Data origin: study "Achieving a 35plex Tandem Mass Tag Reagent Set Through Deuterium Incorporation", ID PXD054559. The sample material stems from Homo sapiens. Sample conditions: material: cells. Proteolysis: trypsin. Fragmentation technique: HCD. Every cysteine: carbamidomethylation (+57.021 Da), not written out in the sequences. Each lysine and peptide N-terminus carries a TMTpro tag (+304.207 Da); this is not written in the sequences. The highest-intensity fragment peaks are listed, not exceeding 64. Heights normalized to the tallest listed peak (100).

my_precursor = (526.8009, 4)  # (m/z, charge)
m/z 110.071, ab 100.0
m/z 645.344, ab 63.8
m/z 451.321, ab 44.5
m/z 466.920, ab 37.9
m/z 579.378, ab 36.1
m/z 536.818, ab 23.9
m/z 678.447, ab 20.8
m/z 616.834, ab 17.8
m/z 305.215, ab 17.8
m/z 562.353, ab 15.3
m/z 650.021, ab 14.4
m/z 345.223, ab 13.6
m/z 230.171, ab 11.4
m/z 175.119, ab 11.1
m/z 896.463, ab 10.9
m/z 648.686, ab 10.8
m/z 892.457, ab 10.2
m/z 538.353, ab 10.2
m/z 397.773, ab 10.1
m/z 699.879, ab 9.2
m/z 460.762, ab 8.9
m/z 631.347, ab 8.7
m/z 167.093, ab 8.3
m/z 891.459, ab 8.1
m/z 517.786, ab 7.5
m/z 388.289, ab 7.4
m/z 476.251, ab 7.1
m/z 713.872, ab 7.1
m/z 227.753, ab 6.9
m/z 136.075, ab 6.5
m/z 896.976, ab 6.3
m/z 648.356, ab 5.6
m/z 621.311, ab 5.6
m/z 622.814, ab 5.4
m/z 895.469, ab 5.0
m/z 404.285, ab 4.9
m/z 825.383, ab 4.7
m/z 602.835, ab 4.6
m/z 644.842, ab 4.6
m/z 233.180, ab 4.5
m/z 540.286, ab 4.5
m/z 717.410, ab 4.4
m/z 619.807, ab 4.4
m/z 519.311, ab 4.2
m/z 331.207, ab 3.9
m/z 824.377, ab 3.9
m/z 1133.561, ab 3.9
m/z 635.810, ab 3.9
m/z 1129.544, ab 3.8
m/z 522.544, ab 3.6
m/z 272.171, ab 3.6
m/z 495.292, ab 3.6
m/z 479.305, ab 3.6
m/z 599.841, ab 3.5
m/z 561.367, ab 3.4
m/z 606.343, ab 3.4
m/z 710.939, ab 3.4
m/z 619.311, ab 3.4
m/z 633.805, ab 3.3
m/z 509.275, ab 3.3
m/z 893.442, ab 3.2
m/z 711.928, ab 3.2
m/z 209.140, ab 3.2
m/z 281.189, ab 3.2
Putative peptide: GKYDCGHVQK
Confidence: almost certain
Modified residues: only the fixed ones
Chemical formula: C74[13C]21H153N19[15N]6O25S
Share of listed intensity explained: 55%
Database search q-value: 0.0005
Source protein: Small ribosomal subunit protein uS12m (MRPS12, O15235)
Organism: Homo sapiens
Measured neutral mass: 2103.174 Da
Stretches of unproven order: G1-K2
Peak labels:
110.071	immonium H
136.075	immonium Y
305.215	intact tag
397.773	b2 2+
451.321	y1
476.251	b7 3+
479.305	b3 2+
509.275	b8 3+
522.544	p-NH3 4+
536.818	b4 2+
561.367	y2-H2O
562.353	y2-NH3
579.378	y2
616.834	b5 2+
645.344	b6 2+
678.447	y3
713.872	b7 2+